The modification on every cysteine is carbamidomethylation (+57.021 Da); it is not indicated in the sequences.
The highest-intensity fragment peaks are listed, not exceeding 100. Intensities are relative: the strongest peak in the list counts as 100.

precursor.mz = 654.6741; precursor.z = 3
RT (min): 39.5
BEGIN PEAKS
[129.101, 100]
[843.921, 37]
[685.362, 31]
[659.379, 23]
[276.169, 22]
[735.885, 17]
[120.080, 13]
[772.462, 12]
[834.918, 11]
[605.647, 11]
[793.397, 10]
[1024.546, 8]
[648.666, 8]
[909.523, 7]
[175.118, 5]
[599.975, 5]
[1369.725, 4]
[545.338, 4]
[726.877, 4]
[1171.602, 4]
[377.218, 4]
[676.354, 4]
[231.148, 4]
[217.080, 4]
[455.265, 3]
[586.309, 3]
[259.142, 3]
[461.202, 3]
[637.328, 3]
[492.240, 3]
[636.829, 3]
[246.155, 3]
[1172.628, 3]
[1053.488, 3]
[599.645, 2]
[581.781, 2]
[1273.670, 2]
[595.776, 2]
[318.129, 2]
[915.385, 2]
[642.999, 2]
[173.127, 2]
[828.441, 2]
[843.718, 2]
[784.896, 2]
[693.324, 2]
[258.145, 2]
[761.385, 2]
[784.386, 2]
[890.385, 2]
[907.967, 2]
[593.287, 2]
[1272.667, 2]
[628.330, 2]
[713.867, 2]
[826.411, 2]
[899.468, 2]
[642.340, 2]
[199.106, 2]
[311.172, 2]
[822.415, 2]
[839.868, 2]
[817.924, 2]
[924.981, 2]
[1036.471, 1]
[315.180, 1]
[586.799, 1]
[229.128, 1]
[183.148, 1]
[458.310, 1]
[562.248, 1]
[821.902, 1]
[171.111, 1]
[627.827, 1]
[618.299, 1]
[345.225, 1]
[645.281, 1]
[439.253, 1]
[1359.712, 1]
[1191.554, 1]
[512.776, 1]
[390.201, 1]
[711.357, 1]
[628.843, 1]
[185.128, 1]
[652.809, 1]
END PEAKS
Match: FKTDTPTFDHINSLVAR
Est. probability: 99%
Calculated monoisotopic mass: 1961.0007 Da | Error: -0.1 ppm | Matched intensity: 65% | From protein: Tubulin gamma chain (tbg-1, P34475) | Residues: 220-236
Annotated peaks: 120.080 imm. F, 171.111 VA internal, 175.118 y1, 199.106 TP internal, 217.080 TD internal, 229.128 y2-NH3, 246.155 y2, 259.142 b2-NH3, 276.169 b2, 318.129 TDT internal, 345.225 y3, 377.218 b3, 455.265 y8(2+), 458.310 y4, 461.202 PTFD internal, 492.240 b4, 512.776 y9(2+), 545.338 y5, 586.309 y10(2+), 593.287 b5, 595.776 b10(2+), 605.647 y16(3+), 627.827 y11-H2O(2+), 628.330 y11-NH3(2+), 636.829 y11(2+), 637.328 y11(2+) iso1, 648.666 prec-H2O(3+), 659.379 y6, 676.354 y12-H2O(2+), 685.362 y12(2+), 726.877 y13-H2O(2+), 735.885 y13(2+), 772.462 y7, 784.386 y14-H2O(2+), 784.896 y14-NH3(2+), 793.397 y14(2+), 834.918 y15-H2O(2+), 843.921 y15(2+), 899.468 y16-NH3(2+), 907.967 y16(2+), 909.523 y8, 1024.546 y9, 1036.471 b9-NH3, 1053.488 b9, 1171.602 y10, 1272.667 y11, 1273.670 y11 iso1, 1369.725 y12

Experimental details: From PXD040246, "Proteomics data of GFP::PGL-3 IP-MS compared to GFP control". The sample was taken from Caenorhabditis elegans. The sample: material: embryos; treatment: heat stress (26 °C); extract: GFP-Trap immunoprecipitation. The peptides come from proteins digested with trypsin. Instrument and fragmentation method: Orbitrap Exploris 480, HCD.